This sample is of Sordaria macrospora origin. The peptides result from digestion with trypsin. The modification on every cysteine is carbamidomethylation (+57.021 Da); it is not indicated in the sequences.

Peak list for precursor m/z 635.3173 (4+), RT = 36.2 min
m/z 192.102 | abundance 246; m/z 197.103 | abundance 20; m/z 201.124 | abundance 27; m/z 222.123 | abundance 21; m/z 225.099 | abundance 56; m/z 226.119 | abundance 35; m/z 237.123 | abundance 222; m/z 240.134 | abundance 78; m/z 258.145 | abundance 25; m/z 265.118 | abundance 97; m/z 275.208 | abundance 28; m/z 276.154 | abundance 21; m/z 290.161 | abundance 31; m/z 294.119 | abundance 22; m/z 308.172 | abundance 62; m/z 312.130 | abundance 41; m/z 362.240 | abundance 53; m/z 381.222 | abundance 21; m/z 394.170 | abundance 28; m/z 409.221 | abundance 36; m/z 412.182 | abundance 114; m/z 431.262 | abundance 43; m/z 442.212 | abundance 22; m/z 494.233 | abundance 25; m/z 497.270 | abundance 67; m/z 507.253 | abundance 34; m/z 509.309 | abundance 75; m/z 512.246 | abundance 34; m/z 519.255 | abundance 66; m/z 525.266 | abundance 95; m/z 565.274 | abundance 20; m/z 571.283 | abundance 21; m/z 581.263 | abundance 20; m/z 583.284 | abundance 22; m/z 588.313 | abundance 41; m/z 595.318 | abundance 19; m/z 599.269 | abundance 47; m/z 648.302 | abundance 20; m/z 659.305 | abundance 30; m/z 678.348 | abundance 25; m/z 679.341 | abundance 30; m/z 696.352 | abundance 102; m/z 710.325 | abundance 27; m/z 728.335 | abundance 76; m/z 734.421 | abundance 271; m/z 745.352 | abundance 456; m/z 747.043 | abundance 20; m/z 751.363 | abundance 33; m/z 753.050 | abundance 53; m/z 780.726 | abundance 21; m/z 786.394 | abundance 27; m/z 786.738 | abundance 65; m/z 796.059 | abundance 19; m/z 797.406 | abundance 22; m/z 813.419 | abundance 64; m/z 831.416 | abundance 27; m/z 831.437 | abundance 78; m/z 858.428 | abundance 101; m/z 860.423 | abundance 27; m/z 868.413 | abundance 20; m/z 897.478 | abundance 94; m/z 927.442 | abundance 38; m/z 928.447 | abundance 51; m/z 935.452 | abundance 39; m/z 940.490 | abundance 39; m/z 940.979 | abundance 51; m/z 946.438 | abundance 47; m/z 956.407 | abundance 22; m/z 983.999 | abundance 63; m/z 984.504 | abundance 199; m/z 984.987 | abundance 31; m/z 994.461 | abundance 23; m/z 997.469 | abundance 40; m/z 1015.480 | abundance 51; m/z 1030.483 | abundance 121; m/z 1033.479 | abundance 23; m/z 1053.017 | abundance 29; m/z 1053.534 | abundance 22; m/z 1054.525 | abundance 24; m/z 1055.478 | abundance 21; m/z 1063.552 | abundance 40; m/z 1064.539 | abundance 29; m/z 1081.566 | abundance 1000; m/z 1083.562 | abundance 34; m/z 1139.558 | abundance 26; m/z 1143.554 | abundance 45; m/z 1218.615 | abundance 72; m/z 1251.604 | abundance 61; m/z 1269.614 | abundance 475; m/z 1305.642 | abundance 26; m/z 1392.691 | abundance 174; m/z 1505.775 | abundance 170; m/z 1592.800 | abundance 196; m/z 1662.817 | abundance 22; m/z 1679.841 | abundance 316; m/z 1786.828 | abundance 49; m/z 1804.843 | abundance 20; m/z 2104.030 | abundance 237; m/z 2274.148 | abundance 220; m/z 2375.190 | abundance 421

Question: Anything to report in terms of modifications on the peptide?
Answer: No, there is none to report.

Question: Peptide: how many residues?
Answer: 23 residues.

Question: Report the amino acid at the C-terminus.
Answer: Lysine, K.

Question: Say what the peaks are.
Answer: internal-HS-CO at 197.10, internal-SL at 201.12, internal-HS at 225.10, internal-PQ at 226.12, a2 at 237.12, b2 at 265.12, y2 at 275.21, internal-HSS-H2O at 294.12, internal-GLH at 308.17, internal-HSS at 312.13, y3 at 362.24, internal-TGLH at 409.22, y4 at 509.31, internal-PQFSK at 588.31, b6 at 659.31, b7-H2O at 728.34, y6 at 734.42, y15-H2O 2+ at 831.42, y7 at 897.48, b9-H2O at 928.45, y17 2+ at 940.49, y18 2+ at 984.00, y8 at 984.50, b19 2+ at 1015.48, b10 at 1033.48, y9-H2O at 1063.55, y9-NH3 at 1064.54, y9 at 1081.57, y10 at 1218.62, y11 at 1305.64, y12 at 1392.69, y13 at 1505.78, y14 at 1592.80, y15-NH3 at 1662.82, y15 at 1679.84, b17-H2O at 1786.83, b17 at 1804.84, y19 at 2104.03, y21 at 2274.15, y22 at 2375.19

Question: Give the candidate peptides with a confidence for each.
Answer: YTGLHSSLSSLSSHPSYPQFSKK
Assignment confidence: 0.90

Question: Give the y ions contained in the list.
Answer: y2, y3, y4, y6, y7, y8, y9, y10, y11, y12, y13, y14, y15, y17, y18, y19, y21 and y22.

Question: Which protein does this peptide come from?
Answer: NIPSNAP domain-containing protein (SMACR_09107, A0A8S8ZKG7), residues 181 to 203.